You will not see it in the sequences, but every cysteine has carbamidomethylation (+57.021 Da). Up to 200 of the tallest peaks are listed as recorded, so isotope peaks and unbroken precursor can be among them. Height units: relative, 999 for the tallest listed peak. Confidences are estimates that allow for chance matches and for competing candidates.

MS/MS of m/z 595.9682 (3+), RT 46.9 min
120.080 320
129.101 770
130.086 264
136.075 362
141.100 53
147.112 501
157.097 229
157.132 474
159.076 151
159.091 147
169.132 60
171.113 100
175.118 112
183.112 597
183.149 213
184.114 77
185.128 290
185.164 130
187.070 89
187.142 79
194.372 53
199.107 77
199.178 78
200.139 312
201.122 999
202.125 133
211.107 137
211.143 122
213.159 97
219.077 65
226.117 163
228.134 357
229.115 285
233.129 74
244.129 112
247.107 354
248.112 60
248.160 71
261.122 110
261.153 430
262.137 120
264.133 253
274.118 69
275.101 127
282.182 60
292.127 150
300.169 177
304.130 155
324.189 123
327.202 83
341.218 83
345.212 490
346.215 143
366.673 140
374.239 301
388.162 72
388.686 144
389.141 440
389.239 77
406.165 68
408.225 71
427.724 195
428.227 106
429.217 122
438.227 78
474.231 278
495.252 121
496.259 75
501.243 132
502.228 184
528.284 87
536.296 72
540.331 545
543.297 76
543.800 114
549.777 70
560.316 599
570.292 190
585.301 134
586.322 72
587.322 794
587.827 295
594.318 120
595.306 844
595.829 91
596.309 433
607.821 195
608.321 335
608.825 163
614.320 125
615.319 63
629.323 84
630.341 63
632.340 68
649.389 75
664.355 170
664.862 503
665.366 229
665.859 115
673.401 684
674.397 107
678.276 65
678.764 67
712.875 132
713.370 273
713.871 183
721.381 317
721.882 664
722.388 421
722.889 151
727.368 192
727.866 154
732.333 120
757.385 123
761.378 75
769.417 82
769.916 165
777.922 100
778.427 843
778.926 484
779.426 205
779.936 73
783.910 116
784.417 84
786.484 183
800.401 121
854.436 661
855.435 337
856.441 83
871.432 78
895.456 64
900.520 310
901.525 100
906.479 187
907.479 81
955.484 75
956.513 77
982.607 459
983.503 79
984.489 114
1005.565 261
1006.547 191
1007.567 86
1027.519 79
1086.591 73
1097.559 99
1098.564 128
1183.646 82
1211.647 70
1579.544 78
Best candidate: GVM[+15.9949]PIAM[+15.9949]VTPYVSNFK, 0.95
Modified residues: oxidation on M3 and oxidation on M7
Chemical formula: C81H128N18O23S2
Theoretical neutral mass: 1784.8841 Da
Matched intensity: 16%
Backbone bonds with an ion: 11 of 15
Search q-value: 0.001
Species: Caenorhabditis elegans
Ions assigned:
imm. F: 120.08
a2: 129.10
y1-NH3: 130.09
imm. Y: 136.08
y1: 147.11
b2: 157.10
b3: 304.13
y3: 408.23
y7²⁺: 427.72
y7²⁺ M+1: 428.23
y4: 495.25
y4 M+1: 496.26
b6: 585.30
y5: 594.32
b7: 732.33
y6: 757.39
y7: 854.44
y7 M+1: 855.44
y7 M+2: 856.44
y8: 955.48

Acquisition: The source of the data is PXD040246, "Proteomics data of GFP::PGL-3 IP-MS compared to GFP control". The material is from Caenorhabditis elegans. Sample conditions: material: embryos; treatment: heat stress (26 °C); extract: GFP-Trap immunoprecipitation. Digestion of the proteins employed trypsin. Spectra were recorded on Orbitrap Exploris 480 using HCD fragmentation.